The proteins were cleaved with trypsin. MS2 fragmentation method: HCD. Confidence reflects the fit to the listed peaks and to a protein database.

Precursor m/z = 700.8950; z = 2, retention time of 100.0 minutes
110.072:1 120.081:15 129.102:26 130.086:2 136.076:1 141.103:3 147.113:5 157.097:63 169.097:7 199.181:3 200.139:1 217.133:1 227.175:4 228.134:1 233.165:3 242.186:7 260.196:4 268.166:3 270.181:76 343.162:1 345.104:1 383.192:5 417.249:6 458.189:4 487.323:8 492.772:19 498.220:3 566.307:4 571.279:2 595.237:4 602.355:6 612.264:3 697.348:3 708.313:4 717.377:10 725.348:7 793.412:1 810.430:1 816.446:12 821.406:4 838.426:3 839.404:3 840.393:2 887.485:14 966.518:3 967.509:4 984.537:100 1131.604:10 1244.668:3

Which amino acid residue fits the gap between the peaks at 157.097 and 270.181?
The two peaks differ by 113.084; this matches leucine or isoleucine (L/I), residue mass 113.084.

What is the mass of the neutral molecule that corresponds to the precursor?
Taking the proton mass 1.00728 off the m/z and then multiplying by 2 gives 1399.775 Da.

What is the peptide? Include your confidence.
[Carbamyl]-LLFPAVDDNLLK [99%]

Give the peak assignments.
immonium F = 120.081, a1 = 129.102, y1-NH3 = 130.086, int(PA-CO) = 141.103, y1 = 147.113, b1 = 157.097, int(PA) = 169.097, int(LL-CO) = 199.181, int(NL-CO) = 200.139, int(LL) = 227.175, int(NL) = 228.134, a2 = 242.186, y2 = 260.196, int(PAV) = 268.166, b2 = 270.181, int(DNL) = 343.162, int(DDN) = 345.104, int(PAVD) = 383.192, b3 = 417.249, int(DDNL) = 458.189, y4 = 487.323, y9++ = 492.772, int(PAVDD) = 498.220, y10++ = 566.307, y5 = 602.355, int(PAVDDN) = 612.264, y6 = 717.377, y7 = 816.446, y8 = 887.485, y9-H2O = 966.518, y9-NH3 = 967.509, y9 = 984.537, y10 = 1131.604

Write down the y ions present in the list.
y1, y2, y4, y5, y6, y7, y8, y9 and y10.